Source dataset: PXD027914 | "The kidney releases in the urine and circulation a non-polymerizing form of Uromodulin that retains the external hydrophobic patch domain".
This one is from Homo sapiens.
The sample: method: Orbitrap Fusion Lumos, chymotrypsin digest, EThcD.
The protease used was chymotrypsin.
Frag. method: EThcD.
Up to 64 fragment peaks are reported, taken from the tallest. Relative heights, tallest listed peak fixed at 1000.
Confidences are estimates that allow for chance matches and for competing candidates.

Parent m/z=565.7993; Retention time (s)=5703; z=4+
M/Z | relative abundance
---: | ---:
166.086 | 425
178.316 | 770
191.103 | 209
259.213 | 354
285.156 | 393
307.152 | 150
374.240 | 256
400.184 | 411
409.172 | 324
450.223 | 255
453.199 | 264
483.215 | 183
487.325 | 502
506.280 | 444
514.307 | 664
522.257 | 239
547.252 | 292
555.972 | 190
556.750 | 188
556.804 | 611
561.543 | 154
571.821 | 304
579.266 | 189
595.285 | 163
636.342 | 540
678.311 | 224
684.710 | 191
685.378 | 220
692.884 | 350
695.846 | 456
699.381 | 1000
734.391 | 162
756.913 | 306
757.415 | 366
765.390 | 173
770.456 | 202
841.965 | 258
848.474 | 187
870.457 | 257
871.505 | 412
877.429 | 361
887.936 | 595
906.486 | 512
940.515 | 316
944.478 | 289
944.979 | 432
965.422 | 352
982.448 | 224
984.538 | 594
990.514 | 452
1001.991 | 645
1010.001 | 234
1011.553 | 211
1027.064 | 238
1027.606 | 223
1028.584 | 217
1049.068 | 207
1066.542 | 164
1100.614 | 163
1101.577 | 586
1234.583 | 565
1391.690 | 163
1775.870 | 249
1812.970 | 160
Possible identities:
1. LKDIWPTRDEIQAVERQY	99%
Modifications: none | Formula: C101H158N28O31 | Calculated mass: 2259.1648 Da | Share of listed intensity explained: 58% | Backbone bonds with an ion: 14 of 17 | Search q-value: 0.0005 | Source protein: Cytoplasmic aconitate hydratase (ACO1, P21399) | Location: 586-603 | Order not shown by the fragments: L1-K2, W5-P6, A13-V14
Matched peaks: c2 at 259.213 | c3 at 374.240 | z3 at 450.223 | c4 at 487.325 | c8²⁺ at 514.307 | b14³⁺ at 555.972 | parent-NH3⁴⁺ at 561.543 | c9²⁺ at 571.821 | z4 at 579.266 | y4 at 595.285 | c10²⁺ at 636.342 | c11²⁺ at 692.884 | z11²⁺ at 695.846 | c17³⁺ at 699.381 | c12²⁺ at 756.913 | c12²⁺ isotope at 757.415 | y6 at 765.390 | c6 at 770.456 | c14²⁺ at 841.965 | c7 at 871.505 | z7 at 877.429 | z14²⁺ at 887.936 | c15²⁺ at 906.486 | z15²⁺ at 944.478 | z15²⁺ isotope at 944.979 | c16²⁺ at 984.538 | z8 at 990.514 | z16²⁺ at 1001.991 | y16²⁺ at 1010.001 | c8 at 1027.606 | z10 at 1234.583 | z11+H at 1391.690 | z14+H at 1775.870